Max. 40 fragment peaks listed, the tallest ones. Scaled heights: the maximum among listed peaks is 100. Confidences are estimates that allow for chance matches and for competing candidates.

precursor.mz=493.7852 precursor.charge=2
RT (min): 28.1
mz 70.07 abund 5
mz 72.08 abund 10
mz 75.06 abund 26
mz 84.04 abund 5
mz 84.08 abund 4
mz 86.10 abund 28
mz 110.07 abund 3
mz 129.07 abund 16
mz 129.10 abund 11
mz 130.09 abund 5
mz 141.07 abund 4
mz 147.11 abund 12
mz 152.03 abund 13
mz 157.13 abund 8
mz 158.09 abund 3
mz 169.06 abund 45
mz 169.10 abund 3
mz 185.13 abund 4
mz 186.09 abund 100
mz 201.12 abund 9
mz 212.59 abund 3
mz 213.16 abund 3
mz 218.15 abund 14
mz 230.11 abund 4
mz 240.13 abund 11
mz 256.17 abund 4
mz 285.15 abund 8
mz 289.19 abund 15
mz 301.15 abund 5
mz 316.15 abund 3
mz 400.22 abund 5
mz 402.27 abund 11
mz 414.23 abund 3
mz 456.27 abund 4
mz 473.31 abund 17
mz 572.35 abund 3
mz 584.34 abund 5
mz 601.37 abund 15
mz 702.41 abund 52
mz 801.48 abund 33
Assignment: GQVTQALAAK
Chance of being right: 0.99
Lower-ranked matches: none in contention
Formula: C42H75N13O14 | Theoretical neutral mass: 985.5556 Da | Error: +0.2 ppm | Source protein: Phenylalanine--tRNA ligase alpha subunit (pheS, A0A4Y4B6A5) | Order not fixed by the main ion series: G1-Q2
Fragment annotation: 72.08 = imm. V | 84.04 = imm. Q-NH3 | 84.08 = imm. K-NH3 | 86.10 = imm. L/I | 129.10 = y1-H2O | 130.09 = y1-NH3 | 147.11 = y1 | 157.13 = AL-CO internal | 158.09 = a2 | 169.06 = b2-NH3 | 185.13 = AL internal | 186.09 = b2 | 201.12 = y2-NH3 | 218.15 = y2 | 230.11 = TQ internal | 256.17 = ALA internal | 285.15 = b3 | 289.19 = y3 | 301.15 = TQA internal | 400.22 = VTQA internal | 402.27 = y4 | 414.23 = TQAL internal | 456.27 = y9-H2O^2+ | 473.31 = y5 | 584.34 = y6-NH3 | 601.37 = y6 | 702.41 = y7 | 801.48 = y8

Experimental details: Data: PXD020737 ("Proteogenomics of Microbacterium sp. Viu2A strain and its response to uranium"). This one is from Microbacterium sp. Protease used: trypsin. Acquisition was done on Q Exactive HF.